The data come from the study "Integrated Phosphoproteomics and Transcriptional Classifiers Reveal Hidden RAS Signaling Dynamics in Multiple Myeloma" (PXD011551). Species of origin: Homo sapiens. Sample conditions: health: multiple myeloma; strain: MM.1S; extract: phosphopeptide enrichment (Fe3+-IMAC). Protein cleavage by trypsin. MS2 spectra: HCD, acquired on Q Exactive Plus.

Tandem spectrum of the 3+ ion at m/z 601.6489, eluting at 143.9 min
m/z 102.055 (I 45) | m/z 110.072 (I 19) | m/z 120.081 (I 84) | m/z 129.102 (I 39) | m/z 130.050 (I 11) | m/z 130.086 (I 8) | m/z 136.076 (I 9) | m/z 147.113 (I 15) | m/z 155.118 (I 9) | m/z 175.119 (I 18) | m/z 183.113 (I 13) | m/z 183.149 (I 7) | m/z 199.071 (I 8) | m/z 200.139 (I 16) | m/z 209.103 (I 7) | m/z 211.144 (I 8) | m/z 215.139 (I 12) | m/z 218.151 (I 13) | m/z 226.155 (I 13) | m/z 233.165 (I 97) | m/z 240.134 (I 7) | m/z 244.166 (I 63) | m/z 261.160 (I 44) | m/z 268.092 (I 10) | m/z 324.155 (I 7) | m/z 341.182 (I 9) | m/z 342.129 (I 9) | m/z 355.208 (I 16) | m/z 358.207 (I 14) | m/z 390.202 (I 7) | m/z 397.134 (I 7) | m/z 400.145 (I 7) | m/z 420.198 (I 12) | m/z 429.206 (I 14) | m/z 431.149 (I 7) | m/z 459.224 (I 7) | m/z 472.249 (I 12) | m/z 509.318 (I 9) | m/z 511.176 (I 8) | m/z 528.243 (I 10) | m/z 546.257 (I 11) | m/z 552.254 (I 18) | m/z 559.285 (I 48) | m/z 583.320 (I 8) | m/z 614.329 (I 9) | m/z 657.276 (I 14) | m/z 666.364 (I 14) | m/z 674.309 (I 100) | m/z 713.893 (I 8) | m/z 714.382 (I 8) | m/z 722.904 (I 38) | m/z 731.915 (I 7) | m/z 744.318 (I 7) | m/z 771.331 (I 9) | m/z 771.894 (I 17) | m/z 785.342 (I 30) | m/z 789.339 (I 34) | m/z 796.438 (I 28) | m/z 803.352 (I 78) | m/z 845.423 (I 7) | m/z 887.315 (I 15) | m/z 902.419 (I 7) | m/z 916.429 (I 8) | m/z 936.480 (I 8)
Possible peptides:
- LFIIRGS[Phospho]PQQIDHAK, probability 99%
Mods: phosphorylation on S7; Formula: C78H128N23O24P; Mass error: +0.5 ppm; Explained intensity: 39%; Backbone bonds with an ion: 8 of 14; Protein: Far upstream element-binding protein 2 (KHSRP, Q92945); Protein positions: 474-488; Protein's organism: Homo sapiens
Marked peaks: y1 at 147.11, y2 at 218.15, y3 at 355.21, y5 at 583.32, y8 at 936.48, y9++ at 552.25, y13++ at 771.89, y14++ at 845.42, b2 at 261.16, y1-H2O at 129.10, y1-NH3 at 130.09, y2-H2O at 200.14, y12-H3PO4++ at 666.36, y13-H3PO4++ at 722.90, y14-H3PO4++ at 796.44, a2 at 233.17, immonium H at 110.07, immonium F at 120.08